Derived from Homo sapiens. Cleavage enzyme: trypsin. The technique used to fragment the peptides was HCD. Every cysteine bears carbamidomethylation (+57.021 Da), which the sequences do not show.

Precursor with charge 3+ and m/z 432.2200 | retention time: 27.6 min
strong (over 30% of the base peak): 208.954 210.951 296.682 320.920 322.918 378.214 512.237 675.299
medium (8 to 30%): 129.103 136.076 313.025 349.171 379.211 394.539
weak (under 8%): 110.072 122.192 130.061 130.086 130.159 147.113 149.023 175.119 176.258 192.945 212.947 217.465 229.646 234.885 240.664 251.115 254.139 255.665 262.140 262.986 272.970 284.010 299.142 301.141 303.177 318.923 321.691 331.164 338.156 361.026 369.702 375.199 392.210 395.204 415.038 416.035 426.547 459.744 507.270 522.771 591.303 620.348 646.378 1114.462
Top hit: (ac)-AHKQIYYSDK, almost certain
Mods: acetylation on the N-terminus
Matched intensity: 32%
Cleavages seen: 9 of 9
Protein: Cyclin-dependent kinases regulatory subunit 2 (CKS2, P33552)
Protein positions: 2-11
Protein's organism: Homo sapiens
Measured neutral mass: 1293.638 Da
Ions assigned:
y4: 512.237
y5: 675.299
y3: 349.171
Imm-Y: 136.076
y1-H2O: 129.103
y9^3+: 394.539
b3: 379.211
y1-NH3: 130.086
p-NH3^3+: 426.547
y2: 262.140
Imm-H: 110.072
b6^2+: 392.210
y9^2+: 591.303
y1: 147.113
y8^2+: 522.771
b4: 507.270
y5^2+: 338.156
b5: 620.348
b4^2+: 254.139
b2: 251.115
y3-H2O: 331.164